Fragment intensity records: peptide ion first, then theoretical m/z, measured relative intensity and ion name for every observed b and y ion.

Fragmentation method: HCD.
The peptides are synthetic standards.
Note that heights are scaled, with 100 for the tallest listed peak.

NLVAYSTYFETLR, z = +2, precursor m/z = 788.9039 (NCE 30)
mz 228.1343 intensity 81 = b2; mz 327.2027 intensity 73 = b3; mz 389.2507 intensity 7 = y3; mz 398.2398 intensity 17 = b4; mz 518.2933 intensity 2 = y4; mz 561.3031 intensity 3 = b5;
mz 648.3351 intensity 2 = b6; mz 665.3617 intensity 5 = y5; mz 828.4250 intensity 6 = y6; mz 929.4727 intensity 20 = y7; mz 1016.5048 intensity 47 = y8; mz 1179.5681 intensity 51 = y9;
mz 1250.6052 intensity 100 = y10; mz 1349.6736 intensity 39 = y11

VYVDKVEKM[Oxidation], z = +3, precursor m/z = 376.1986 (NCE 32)
mz 166.0532 intensity 100 = y1; mz 263.1390 intensity 41 = b2; mz 294.1482 intensity 94 = y2; mz 325.6807 intensity 29 = y5 2+; mz 383.1942 intensity 41 = y6 2+; mz 423.1908 intensity 71 = y3;
mz 432.7284 intensity 29 = y7 2+; mz 514.2601 intensity 12 = y8 2+; mz 522.2592 intensity 65 = y4; mz 605.3293 intensity 18 = b5; mz 650.3542 intensity 35 = y5; mz 765.3811 intensity 88 = y6;
mz 864.4495 intensity 12 = y7

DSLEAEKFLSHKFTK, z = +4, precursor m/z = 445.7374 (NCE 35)
mz 147.1128 intensity 100 = y1; mz 203.0663 intensity 45 = b2; mz 248.1605 intensity 35 = y2; mz 262.1656 intensity 6 = y4 2+; mz 330.6950 intensity 17 = y5 2+; mz 374.2110 intensity 25 = y6 2+;
mz 395.2289 intensity 59 = y3; mz 422.2398 intensity 7 = y10 3+; mz 430.7531 intensity 16 = y7 2+; mz 445.9188 intensity 39 = y11 3+; mz 488.9330 intensity 32 = y12 3+; mz 504.2873 intensity 38 = y8 2+;
mz 523.3239 intensity 33 = y4; mz 526.6277 intensity 14 = y13 3+; mz 568.3348 intensity 45 = y9 2+; mz 632.8561 intensity 28 = y10 2+; mz 660.3828 intensity 33 = y5; mz 668.3746 intensity 78 = y11 2+;
mz 732.8959 intensity 72 = y12 2+; mz 747.4148 intensity 48 = y6; mz 860.4988 intensity 30 = y7; mz 1007.5673 intensity 28 = y8

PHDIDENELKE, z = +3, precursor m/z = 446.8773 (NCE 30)
mz 148.0604 intensity 100 = y1; mz 235.1190 intensity 46 = b2; mz 276.1554 intensity 89 = y2; mz 289.6321 intensity 11 = b5 2+; mz 350.1459 intensity 11 = b3; mz 354.1534 intensity 6 = b6 2+;
mz 389.2395 intensity 55 = y3; mz 411.1748 intensity 5 = b7 2+; mz 518.2820 intensity 19 = y4; mz 578.2569 intensity 13 = b5; mz 632.3250 intensity 12 = y5; mz 707.2995 intensity 23 = b6;
mz 821.3424 intensity 16 = b7; mz 950.3850 intensity 15 = b8

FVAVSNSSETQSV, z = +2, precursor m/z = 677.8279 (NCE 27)
mz 118.0863 intensity 17 = y1; mz 205.1183 intensity 100 = y2; mz 247.1441 intensity 68 = b2; mz 318.1812 intensity 65 = b3; mz 333.1768 intensity 13 = y3; mz 417.2496 intensity 24 = b4;
mz 434.2245 intensity 12 = y4; mz 504.2816 intensity 8 = b5; mz 563.2672 intensity 3 = y5; mz 618.3246 intensity 5 = b6; mz 650.2991 intensity 4 = y6; mz 705.3566 intensity 9 = b7;
mz 737.3312 intensity 3 = y7; mz 792.3887 intensity 3 = b8; mz 921.4312 intensity 19 = b9; mz 938.4061 intensity 7 = y9; mz 1022.4789 intensity 9 = b10; mz 1037.4746 intensity 2 = y10;
mz 1108.5117 intensity 3 = y11; mz 1150.5375 intensity 7 = b11; mz 1237.5696 intensity 2 = b12

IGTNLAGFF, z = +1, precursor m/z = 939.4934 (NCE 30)
mz 272.1605 intensity 8 = b3; mz 313.1547 intensity 10 = y2; mz 386.2034 intensity 100 = b4; mz 441.2133 intensity 8 = y4; mz 499.2875 intensity 41 = b5; mz 570.3246 intensity 38 = b6;
mz 627.3461 intensity 31 = b7; mz 774.4145 intensity 19 = b8

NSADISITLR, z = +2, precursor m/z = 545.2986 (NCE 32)
mz 175.1190 intensity 10 = y1; mz 202.0822 intensity 41 = b2; mz 273.1194 intensity 12 = b3; mz 288.2030 intensity 3 = y2; mz 388.1463 intensity 20 = b4; mz 389.2507 intensity 15 = y3;
mz 502.3347 intensity 18 = y4; mz 589.3668 intensity 100 = y5; mz 702.4509 intensity 54 = y6; mz 817.4778 intensity 92 = y7; mz 888.5149 intensity 71 = y8; mz 975.5469 intensity 11 = y9

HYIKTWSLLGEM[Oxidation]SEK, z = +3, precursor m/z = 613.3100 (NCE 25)
mz 147.1128 intensity 18 = y1; mz 301.1295 intensity 27 = b2; mz 414.2136 intensity 18 = b3; mz 415.2214 intensity 27 = b6 2+; mz 458.7374 intensity 9 = b7 2+; mz 515.2795 intensity 27 = b8 2+;
mz 571.8215 intensity 27 = b9 2+; mz 696.2869 intensity 100 = y6; mz 769.4001 intensity 27 = y13 2+; mz 809.3710 intensity 64 = y7; mz 850.9318 intensity 27 = y14 2+; mz 922.4550 intensity 18 = y8;
mz 1009.4871 intensity 18 = y9

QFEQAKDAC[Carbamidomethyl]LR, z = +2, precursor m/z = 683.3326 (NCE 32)
mz 175.1190 intensity 38 = y1; mz 276.1343 intensity 24 = b2; mz 405.1768 intensity 34 = b3; mz 417.2185 intensity 5 = y7 2+; mz 448.2337 intensity 16 = y3; mz 481.2478 intensity 14 = y8 2+;
mz 519.2708 intensity 78 = y4; mz 545.7691 intensity 32 = y9 2+; mz 619.3033 intensity 39 = y10 2+; mz 634.2977 intensity 100 = y5; mz 762.3927 intensity 85 = y6; mz 833.4298 intensity 100 = y7;
mz 961.4884 intensity 55 = y8; mz 1090.5310 intensity 81 = y9; mz 1237.5994 intensity 4 = y10

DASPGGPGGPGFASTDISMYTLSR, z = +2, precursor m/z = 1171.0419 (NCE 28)
mz 175.1190 intensity 4 = y1; mz 262.1510 intensity 5 = y2; mz 375.2350 intensity 2 = y3; mz 476.2827 intensity 7 = y4; mz 485.1991 intensity 3 = b6; mz 639.3461 intensity 4 = y5;
mz 696.2947 intensity 5 = b9; mz 770.3865 intensity 2 = y6; mz 823.3981 intensity 4 = y15 2+; mz 851.9089 intensity 3 = y16 2+; mz 857.4186 intensity 8 = y7; mz 928.9460 intensity 36 = y18 2+;
mz 957.4567 intensity 16 = y19 2+; mz 970.5026 intensity 5 = y8; mz 985.9675 intensity 2 = y20 2+; mz 997.4374 intensity 3 = b12; mz 1034.4939 intensity 100 = y21 2+; mz 1068.4745 intensity 2 = b13;
mz 1078.0099 intensity 12 = y22 2+; mz 1085.5295 intensity 3 = y9; mz 1186.5773 intensity 3 = y10; mz 1273.6093 intensity 7 = y11; mz 1344.6464 intensity 9 = y12; mz 1645.7891 intensity 2 = y15

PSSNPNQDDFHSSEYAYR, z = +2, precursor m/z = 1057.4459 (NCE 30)
mz 175.1190 intensity 23 = y1; mz 185.0921 intensity 10 = b2; mz 338.1823 intensity 9 = y2; mz 386.1670 intensity 46 = b4; mz 409.2194 intensity 26 = y3; mz 572.2827 intensity 26 = y4;
mz 788.3574 intensity 22 = y6; mz 816.3397 intensity 8 = y13 2+; mz 840.3483 intensity 7 = b8; mz 864.8661 intensity 100 = y14 2+; mz 875.3893 intensity 52 = y7; mz 921.8875 intensity 17 = y15 2+;
mz 965.4036 intensity 7 = y16 2+; mz 1012.4483 intensity 55 = y8; mz 1159.5167 intensity 41 = y9; mz 1274.5437 intensity 34 = y10; mz 1389.5706 intensity 30 = y11; mz 1728.7249 intensity 9 = y14

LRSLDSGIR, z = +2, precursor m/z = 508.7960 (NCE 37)
mz 175.1190 intensity 56 = y1; mz 270.1924 intensity 9 = b2; mz 288.2030 intensity 3 = y2; mz 345.2245 intensity 3 = y3; mz 357.2245 intensity 3 = b3; mz 432.2565 intensity 100 = y4;
mz 452.2540 intensity 8 = y8 2+; mz 470.3085 intensity 3 = b4; mz 547.2834 intensity 14 = y5; mz 585.3355 intensity 73 = b5; mz 660.3675 intensity 10 = y6; mz 672.3675 intensity 3 = b6;
mz 729.3890 intensity 52 = b7; mz 747.3995 intensity 63 = y7; mz 842.4730 intensity 14 = b8

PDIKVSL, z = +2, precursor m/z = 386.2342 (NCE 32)
mz 132.1019 intensity 43 = y1; mz 213.0870 intensity 100 = b2; mz 219.1339 intensity 57 = y2; mz 227.6366 intensity 2 = b4 2+; mz 277.1708 intensity 4 = b5 2+; mz 318.2024 intensity 6 = y3;
mz 320.6869 intensity 9 = b6 2+; mz 326.1711 intensity 38 = b3; mz 446.2973 intensity 50 = y4; mz 454.2660 intensity 18 = b4; mz 553.3344 intensity 16 = b5; mz 559.3813 intensity 20 = y5;
mz 640.3665 intensity 6 = b6; mz 674.4083 intensity 25 = y6

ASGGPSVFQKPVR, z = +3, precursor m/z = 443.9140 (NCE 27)
mz 159.0764 intensity 20 = b2; mz 175.1190 intensity 3 = y1; mz 273.1194 intensity 2 = b4; mz 371.2401 intensity 13 = y3; mz 387.7347 intensity 3 = y6 2+; mz 437.2689 intensity 4 = y7 2+;
mz 480.7849 intensity 6 = y8 2+; mz 499.3351 intensity 6 = y4; mz 529.3113 intensity 41 = y9 2+; mz 557.8220 intensity 27 = y10 2+; mz 586.3328 intensity 100 = y11 2+; mz 627.3937 intensity 7 = y5;
mz 629.8488 intensity 40 = y12 2+; mz 774.4621 intensity 18 = y6; mz 873.5305 intensity 4 = y7; mz 960.5625 intensity 3 = y8